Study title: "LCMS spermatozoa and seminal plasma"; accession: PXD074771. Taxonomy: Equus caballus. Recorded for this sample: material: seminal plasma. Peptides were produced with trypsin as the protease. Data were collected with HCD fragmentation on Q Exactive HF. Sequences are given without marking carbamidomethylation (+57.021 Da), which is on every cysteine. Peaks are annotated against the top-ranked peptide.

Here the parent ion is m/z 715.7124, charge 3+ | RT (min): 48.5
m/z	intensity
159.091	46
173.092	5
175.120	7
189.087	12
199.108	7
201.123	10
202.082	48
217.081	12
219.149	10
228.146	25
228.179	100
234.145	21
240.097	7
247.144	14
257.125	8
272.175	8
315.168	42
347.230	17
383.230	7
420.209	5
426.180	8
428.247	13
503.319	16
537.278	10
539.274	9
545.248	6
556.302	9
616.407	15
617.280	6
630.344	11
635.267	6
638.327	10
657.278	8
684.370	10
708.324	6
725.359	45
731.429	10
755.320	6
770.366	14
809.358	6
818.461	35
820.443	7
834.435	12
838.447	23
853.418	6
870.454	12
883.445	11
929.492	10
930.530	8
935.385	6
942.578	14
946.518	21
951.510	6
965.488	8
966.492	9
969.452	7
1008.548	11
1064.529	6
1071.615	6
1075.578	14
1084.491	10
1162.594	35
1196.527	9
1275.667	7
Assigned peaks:
234.145: y2
347.230: y3
503.319: y5
616.407: y6
731.429: y7
818.461: y8
946.518: y9
1075.578: y10
1162.594: y11
1275.667: y12
202.082: b2
315.168: b3
428.247: b4
556.302: b5
684.370: b6
870.454: b7
929.492: y9-17
539.274: b5-17
853.418: b7-17
966.492: b8-17
189.087: int(SE-28)
201.123: int(LS)
217.081: int(SE)
257.125: int(QQ)
159.091: W immonium
Candidate: SNLIQQWLSEQSDLGVISK
Est. probability: 0.99
Also possible: none
Theoretical neutral mass: 2144.1113 Da; Intensity explained: 48%; Bond coverage: 15 of 18; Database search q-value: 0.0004; Organism: Equus caballus; Observed mass: 2144.115 Da; Order not fixed by the main ion series: S1-N2, G15-V16, S18-K19
Probably co-isolated: HEFGWILPTVMGFPLSEGK [z=3] - y4 420.209, y6 630.344, b5 657.278, b6 770.366, y8 834.435, b7 883.445